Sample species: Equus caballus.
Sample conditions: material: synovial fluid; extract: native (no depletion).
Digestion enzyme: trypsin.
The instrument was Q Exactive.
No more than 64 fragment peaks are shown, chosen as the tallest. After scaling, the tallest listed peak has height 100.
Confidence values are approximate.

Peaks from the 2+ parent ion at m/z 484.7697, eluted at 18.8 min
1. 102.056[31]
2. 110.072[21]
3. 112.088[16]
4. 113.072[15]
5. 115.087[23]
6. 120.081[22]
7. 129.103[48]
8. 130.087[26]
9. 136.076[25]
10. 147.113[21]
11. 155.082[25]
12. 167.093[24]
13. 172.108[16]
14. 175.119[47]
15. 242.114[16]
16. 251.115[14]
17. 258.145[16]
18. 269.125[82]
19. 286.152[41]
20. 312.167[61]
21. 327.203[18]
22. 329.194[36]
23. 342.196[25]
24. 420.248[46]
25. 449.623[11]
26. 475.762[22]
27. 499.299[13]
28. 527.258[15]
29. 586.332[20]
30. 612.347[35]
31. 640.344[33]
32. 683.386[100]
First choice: ERPSGIPGR
Posterior probability: 0.99
Modified residues: none
Intensity explained: 71%
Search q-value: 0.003
Termini: one end was not made by the enzyme
Labelled peaks:
1. 102.056[31] "a_1"
2. 110.072[21] "?"
3. 112.088[16] "imm R-NH3"
4. 113.072[15] "?"
5. 115.087[23] "?"
6. 120.081[22] "?"
7. 129.103[48] "?"
8. 130.087[26] "?"
9. 136.076[25] "?"
10. 147.113[21] "?"
11. 155.082[25] "PG internal"
12. 167.093[24] "?"
13. 172.108[16] "?"
14. 175.119[47] "y_1"
15. 242.114[16] "PSG internal"
16. 251.115[14] "?"
17. 258.145[16] "SGI internal"
18. 269.125[82] "b_2-NH3"
19. 286.152[41] "b_2"
20. 312.167[61] "y_3-NH3"
21. 327.203[18] "?"
22. 329.194[36] "y_3"
23. 342.196[25] "y_7^2"
24. 420.248[46] "y_8^2"
25. 449.623[11] "?"
26. 475.762[22] "p-H2O^2"
27. 499.299[13] "y_5"
28. 527.258[15] "b_5"
29. 586.332[20] "y_6"
30. 612.347[35] "a_6"
31. 640.344[33] "b_6"
32. 683.386[100] "y_7"